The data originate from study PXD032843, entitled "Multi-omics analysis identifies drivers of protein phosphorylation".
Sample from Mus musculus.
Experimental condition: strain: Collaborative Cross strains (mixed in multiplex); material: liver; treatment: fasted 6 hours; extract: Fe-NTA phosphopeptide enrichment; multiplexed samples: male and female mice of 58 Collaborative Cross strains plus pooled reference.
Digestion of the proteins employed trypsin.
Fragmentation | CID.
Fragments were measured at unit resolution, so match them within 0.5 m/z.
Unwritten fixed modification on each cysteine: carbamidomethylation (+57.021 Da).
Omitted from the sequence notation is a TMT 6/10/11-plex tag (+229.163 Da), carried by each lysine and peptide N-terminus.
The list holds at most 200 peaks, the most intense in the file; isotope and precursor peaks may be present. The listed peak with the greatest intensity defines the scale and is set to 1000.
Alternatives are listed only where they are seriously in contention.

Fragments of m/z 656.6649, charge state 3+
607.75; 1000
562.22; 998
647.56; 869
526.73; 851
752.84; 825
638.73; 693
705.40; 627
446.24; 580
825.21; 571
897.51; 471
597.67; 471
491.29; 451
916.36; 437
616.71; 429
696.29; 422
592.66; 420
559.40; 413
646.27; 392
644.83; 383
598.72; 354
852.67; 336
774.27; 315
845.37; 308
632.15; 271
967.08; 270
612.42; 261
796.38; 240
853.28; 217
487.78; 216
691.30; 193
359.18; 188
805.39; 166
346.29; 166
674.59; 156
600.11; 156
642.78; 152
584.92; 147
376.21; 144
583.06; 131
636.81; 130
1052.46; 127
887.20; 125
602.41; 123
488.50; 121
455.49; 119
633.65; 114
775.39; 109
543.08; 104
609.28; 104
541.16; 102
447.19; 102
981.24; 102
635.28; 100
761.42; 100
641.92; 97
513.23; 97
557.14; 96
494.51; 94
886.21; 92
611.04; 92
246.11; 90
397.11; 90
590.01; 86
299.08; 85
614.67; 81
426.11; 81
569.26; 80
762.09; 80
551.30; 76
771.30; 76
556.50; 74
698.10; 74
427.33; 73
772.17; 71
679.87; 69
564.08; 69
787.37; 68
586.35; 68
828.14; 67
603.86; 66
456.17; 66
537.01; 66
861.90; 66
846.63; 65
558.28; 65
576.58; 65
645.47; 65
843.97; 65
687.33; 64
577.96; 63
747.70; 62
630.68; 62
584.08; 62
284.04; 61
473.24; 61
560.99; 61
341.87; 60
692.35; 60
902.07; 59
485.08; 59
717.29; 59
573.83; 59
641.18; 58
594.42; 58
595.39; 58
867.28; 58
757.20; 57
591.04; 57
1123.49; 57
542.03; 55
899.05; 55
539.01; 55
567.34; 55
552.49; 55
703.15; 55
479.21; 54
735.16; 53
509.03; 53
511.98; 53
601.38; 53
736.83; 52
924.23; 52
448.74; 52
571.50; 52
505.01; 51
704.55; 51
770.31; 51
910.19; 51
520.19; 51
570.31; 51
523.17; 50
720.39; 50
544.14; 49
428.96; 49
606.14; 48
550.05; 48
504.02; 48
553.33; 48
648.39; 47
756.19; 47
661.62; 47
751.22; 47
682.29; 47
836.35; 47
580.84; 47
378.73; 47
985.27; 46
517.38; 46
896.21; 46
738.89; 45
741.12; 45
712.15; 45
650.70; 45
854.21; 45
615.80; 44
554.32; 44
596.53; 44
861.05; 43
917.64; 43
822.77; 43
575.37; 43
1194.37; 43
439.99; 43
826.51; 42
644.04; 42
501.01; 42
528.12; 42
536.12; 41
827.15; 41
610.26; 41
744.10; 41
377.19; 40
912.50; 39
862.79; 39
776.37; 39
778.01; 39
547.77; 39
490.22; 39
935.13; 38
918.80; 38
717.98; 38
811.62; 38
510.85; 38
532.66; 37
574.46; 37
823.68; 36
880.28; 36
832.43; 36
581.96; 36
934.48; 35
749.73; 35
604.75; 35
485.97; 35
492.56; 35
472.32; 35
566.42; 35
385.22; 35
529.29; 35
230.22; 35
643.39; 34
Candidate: S(ph)PDPFGAAAAQSLSLAR
Posterior probability: 90%
Chemical formula: C80[13C]4H136N22[15N]O29P
Theoretical neutral mass: 1966.9716 Da
Precursor error: +0.6 ppm
Explained intensity: 37%
Backbone bonds with an ion: 15 of 16
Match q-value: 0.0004
Taxon: Mus musculus
Order taken from the database: P2-D3
Matched peaks: y2 (246.11); y3 (359.18); b1 (397.11); y4 (446.24); y4 13C (447.19); y10++ (494.51); b9-H3PO4++ (513.23); b8++ (526.73); y5-H2O (541.16); y5 (559.40); b9++ (562.22); b10++ (597.67); b3 (609.28); b3 13C (610.26); y13++ (632.15); y6 (646.27); b12-H2O++ (696.29); b12++ (705.40); b13-H2O++ (752.84); y7 (774.27); y7 13C (775.39); b14-H2O++ (796.38); b14++ (805.39); y8 (845.37); b5 (853.28); b5 13C (854.21); b16++ (897.51); b6 (910.19); y9 (916.36); b7 (981.24); b8 (1052.46); b9 (1123.49); b10 (1194.37)